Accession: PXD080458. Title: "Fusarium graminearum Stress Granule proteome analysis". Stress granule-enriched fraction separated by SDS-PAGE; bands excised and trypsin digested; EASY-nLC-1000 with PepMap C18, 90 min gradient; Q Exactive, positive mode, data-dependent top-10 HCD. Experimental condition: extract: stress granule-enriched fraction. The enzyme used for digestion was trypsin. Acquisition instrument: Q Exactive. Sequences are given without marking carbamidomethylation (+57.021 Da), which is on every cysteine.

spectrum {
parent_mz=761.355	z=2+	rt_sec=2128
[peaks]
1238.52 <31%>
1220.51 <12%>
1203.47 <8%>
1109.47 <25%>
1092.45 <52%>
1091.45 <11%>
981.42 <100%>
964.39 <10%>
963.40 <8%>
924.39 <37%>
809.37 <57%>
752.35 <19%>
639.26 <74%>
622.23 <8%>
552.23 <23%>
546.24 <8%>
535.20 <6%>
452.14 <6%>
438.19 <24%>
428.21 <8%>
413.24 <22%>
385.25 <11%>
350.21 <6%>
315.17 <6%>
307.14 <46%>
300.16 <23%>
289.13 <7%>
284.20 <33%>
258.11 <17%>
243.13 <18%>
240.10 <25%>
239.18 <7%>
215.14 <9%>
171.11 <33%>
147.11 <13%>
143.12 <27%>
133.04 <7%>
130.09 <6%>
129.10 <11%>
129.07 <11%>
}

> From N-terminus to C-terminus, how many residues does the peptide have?
The peptide is 14 residues long.

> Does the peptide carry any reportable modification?
The answer is no.

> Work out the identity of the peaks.
m/z 147.11: y1
m/z 307.14: y2
m/z 438.19: y3
m/z 552.23: y4
m/z 639.26: y5
m/z 752.35: y6
m/z 809.37: y7
m/z 924.39: y8
m/z 981.42: y9
m/z 1109.47: y10
m/z 1238.52: y11
m/z 171.11: b2
m/z 284.20: b3
m/z 413.24: b4
m/z 129.10: y1-18
m/z 130.09: y1-17
m/z 289.13: y2-18
m/z 535.20: y4-17
m/z 622.23: y5-17
m/z 963.40: y9-18
m/z 964.39: y9-17
m/z 1091.45: y10-18
m/z 1092.45: y10-17
m/z 546.24: y10-18^2
m/z 1220.51: y11-18
m/z 143.12: a2
m/z 385.25: a4
m/z 215.14: internal IE-28
m/z 240.10: internal EQ-18
m/z 243.13: internal IE
m/z 258.11: internal EQ
m/z 300.16: internal GIE
m/z 315.17: internal ISN
m/z 428.21: internal GIEQ
m/z 133.04: imm(C(cam))

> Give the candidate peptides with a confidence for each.
LGIEQGDGISNMCK
Reliability: very high

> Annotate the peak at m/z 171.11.
m/z 171.11 is assigned as b2, that is, the first 2 residues (LG), charge 1+.

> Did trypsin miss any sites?
There are none.

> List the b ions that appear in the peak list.
b2, b3 and b4.